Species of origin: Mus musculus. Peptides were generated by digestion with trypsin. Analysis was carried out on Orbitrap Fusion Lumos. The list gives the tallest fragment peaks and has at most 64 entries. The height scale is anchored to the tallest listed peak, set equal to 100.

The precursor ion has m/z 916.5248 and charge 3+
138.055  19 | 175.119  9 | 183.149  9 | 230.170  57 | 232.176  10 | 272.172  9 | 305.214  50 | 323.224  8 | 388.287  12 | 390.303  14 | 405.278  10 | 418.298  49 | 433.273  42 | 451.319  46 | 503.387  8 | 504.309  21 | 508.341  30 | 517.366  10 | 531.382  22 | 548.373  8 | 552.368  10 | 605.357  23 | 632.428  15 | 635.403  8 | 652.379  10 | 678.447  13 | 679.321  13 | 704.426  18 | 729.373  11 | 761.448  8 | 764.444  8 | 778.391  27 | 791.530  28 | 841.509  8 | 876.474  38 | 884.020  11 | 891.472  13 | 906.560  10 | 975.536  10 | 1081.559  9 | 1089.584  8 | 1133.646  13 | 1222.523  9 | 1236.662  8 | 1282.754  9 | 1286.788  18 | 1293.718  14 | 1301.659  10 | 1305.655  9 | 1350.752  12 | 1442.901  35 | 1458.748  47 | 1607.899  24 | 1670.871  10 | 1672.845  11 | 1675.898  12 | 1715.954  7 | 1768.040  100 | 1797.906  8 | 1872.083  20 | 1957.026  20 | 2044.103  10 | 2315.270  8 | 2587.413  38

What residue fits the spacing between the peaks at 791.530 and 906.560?
They sit 115.030 apart, and that matches aspartate (D) (residue mass 115.027).

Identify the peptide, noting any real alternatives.
* (+304.21)-QATVGDVNTDRPGLLDLK(+42.01)GK(+304.21) 0.90

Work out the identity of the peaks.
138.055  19 [n/a] | 175.119  9 [n/a] | 183.149  9 [n/a] | 230.170  57 [n/a] | 232.176  10 [n/a] | 272.172  9 [n/a] | 305.214  50 [intact tag] | 323.224  8 [n/a] | 388.287  12 [n/a] | 390.303  14 [n/a] | 405.278  10 [a1] | 418.298  49 [n/a] | 433.273  42 [b1] | 451.319  46 [y1] | 503.387  8 [n/a] | 504.309  21 [b2] | 508.341  30 [y2] | 517.366  10 [n/a] | 531.382  22 [n/a] | 548.373  8 [n/a] | 552.368  10 [n/a] | 605.357  23 [b3] | 632.428  15 [n/a] | 635.403  8 [n/a] | 652.379  10 [n/a] | 678.447  13 [y3] | 679.321  13 [n/a] | 704.426  18 [b4] | 729.373  11 [n/a] | 761.448  8 [b5] | 764.444  8 [n/a] | 778.391  27 [n/a] | 791.530  28 [y4] | 841.509  8 [n/a] | 876.474  38 [b6] | 884.020  11 [n/a] | 891.472  13 [n/a] | 906.560  10 [y5] | 975.536  10 [b7] | 1081.559  9 [n/a] | 1089.584  8 [b8] | 1133.646  13 [n/a] | 1222.523  9 [n/a] | 1236.662  8 [n/a] | 1282.754  9 [n/a] | 1286.788  18 [y9] | 1293.718  14 [n/a] | 1301.659  10 [n/a] | 1305.655  9 [b10] | 1350.752  12 [n/a] | 1442.901  35 [y10] | 1458.748  47 [n/a] | 1607.899  24 [n/a] | 1670.871  10 [n/a] | 1672.845  11 [n/a] | 1675.898  12 [n/a] | 1715.954  7 [n/a] | 1768.040  100 [n/a] | 1797.906  8 [n/a] | 1872.083  20 [y14] | 1957.026  20 [b16] | 2044.103  10 [n/a] | 2315.270  8 [y19] | 2587.413  38 [n/a]

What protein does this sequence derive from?
Acyl-CoA-binding protein (Dbi, P31786), residues 34 to 53.